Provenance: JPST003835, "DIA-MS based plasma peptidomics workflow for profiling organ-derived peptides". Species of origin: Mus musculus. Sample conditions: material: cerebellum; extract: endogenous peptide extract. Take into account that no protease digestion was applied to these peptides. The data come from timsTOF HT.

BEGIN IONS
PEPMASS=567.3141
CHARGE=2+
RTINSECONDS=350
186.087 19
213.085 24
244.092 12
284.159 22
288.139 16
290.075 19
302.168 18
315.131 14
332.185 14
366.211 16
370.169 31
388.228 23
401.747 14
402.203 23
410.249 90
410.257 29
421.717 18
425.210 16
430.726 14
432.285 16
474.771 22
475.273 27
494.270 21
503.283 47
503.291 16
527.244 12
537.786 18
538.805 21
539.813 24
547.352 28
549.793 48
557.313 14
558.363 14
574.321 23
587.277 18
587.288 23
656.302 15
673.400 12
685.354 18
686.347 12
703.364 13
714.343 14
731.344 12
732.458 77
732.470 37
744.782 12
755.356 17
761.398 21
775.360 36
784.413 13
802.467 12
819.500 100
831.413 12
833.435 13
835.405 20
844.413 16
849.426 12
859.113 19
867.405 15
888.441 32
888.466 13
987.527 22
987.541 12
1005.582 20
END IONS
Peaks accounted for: 547.352 y5, 732.458 y7, 819.500 y8, 410.249 y8^2+, 474.771 y9^2+, 503.283 y10^2+, 538.805 y11^2+, 186.087 b3, 315.131 b4, 587.277 b7, 775.360 b9, 888.441 b10, 987.527 b11, 802.467 y8-NH3, 987.541 y10-H2O, 494.270 y10-H2O^2+, 656.302 b8-H2O
Assignment: GAGESGKSTIVK
Probability: 0.99
Formula: C47H84N14O18
Calculated mass: 1132.6088 Da
Intensity explained: 40%
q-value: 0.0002
Precursor neutral mass: 1132.614 Da
Order not fixed by the main ion series: G6-K7, S8-T9